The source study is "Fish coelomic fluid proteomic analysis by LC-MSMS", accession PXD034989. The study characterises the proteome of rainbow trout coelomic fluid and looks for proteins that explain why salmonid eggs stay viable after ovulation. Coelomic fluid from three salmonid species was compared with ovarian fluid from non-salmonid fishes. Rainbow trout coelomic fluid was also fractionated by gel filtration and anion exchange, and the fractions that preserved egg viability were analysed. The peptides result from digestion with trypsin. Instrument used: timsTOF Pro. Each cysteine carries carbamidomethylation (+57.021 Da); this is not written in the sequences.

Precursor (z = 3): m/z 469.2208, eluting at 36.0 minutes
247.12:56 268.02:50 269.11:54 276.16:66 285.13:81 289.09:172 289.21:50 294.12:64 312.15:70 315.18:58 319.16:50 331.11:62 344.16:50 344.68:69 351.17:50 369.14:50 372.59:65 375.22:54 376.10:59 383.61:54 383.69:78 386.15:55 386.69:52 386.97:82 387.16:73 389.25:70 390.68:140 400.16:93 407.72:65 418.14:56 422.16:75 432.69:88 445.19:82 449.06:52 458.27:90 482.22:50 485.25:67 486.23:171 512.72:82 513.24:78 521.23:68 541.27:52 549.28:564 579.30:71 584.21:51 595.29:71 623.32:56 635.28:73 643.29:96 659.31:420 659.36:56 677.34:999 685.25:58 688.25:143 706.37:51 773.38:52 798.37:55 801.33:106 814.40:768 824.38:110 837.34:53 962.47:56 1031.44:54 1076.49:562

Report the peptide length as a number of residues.
11 residues in total.

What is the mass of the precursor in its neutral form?
Neutral mass: 1404.641 Da; formula: (m/z − 1.00728) × 3.

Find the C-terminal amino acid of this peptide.
That is arginine (R).

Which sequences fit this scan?
1. TDIDFHQCITR [99%]

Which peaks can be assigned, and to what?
{"677.34": "y5", "814.40": "y6", "549.28": "y4", "1076.49": "y8", "400.16": "internal DFH", "445.19": "b4", "285.13": "internal FH", "513.24": "internal IDFH", "595.29": "y9^2+", "312.15": "b3-18", "389.25": "y3", "276.16": "y2"}